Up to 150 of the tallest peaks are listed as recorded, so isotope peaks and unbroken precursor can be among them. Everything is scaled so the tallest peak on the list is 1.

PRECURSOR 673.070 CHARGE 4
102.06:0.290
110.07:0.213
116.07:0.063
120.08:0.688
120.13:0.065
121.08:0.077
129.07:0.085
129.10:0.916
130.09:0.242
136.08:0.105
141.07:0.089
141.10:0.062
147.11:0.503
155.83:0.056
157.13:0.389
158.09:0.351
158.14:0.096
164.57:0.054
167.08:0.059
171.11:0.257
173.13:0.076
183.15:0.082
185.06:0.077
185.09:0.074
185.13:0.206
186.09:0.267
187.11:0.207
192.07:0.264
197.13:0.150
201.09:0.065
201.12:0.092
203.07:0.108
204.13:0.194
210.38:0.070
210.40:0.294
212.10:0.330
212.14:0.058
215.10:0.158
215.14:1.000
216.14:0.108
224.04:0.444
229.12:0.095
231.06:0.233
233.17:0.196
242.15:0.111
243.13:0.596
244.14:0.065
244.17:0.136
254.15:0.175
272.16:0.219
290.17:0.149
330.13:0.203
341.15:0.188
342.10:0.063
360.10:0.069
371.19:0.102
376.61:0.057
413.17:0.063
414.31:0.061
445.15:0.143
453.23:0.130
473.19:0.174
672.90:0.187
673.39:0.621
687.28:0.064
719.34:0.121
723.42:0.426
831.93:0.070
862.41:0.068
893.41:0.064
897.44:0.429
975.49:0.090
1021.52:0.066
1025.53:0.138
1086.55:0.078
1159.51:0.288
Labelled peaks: y1 +K = 147.11, y2 +E[+14.0157] = 290.17, y3 +Y = 453.23, y7 = 897.44, y8 +K = 1025.53, y14^2 = 831.93, b2 +LE = 243.13, b4 +DD = 473.19, b6 +VD = 687.28, y1-18 = 129.10, y1-17 = 130.09, y2-18 = 272.16, a2 = 215.14, internal DDV = 330.13, internal PNE = 341.15, internal EDD = 360.10, internal DDVD = 445.15, immonium E = 102.06, immonium H = 110.07, immonium F = 120.08, immonium Y = 136.08, immonium F M+1 = 121.08, a2 M+1 = 216.14, b2 M+1 = 244.14
Possible sequences:
- LEDDVDPNETTGQHLKPAEFYE[+14.0157]K | possible, 40%
- other | possible, 60%
Neutral mass: 2688.251 Da

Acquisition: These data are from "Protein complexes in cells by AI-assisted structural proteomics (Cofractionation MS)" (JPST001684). Sampled organism(s): Bacillus subtilis subsp. subtilis str. 168. Digestion: trypsin. MS/MS acquired on Q Exactive.